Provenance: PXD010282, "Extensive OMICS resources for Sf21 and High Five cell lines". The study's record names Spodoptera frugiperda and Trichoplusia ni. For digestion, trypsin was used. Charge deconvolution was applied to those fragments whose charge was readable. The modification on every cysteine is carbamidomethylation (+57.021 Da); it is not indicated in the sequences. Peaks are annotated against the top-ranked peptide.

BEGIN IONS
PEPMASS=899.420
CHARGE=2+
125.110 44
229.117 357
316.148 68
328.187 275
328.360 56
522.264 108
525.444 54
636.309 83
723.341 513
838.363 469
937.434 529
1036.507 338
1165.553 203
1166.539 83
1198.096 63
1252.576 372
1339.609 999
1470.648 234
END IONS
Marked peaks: 522.264 y4, 636.309 y5, 723.341 y6, 838.363 y7, 937.434 y8, 1036.507 y9, 1165.553 y10, 1252.576 y11, 1339.609 y12, 1470.648 y13, 229.117 b2, 328.187 b3, 316.148 int SEV
Best match: IDVMSSEVVDSNPYSR
Assignment confidence: near certain, 99%
Lower-ranked matches: none close
PTMs: none
Bonds covered: 11 of 15
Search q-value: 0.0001
Neutral mass: 1796.825 Da
Order taken from the database: I1-D2, P13-R16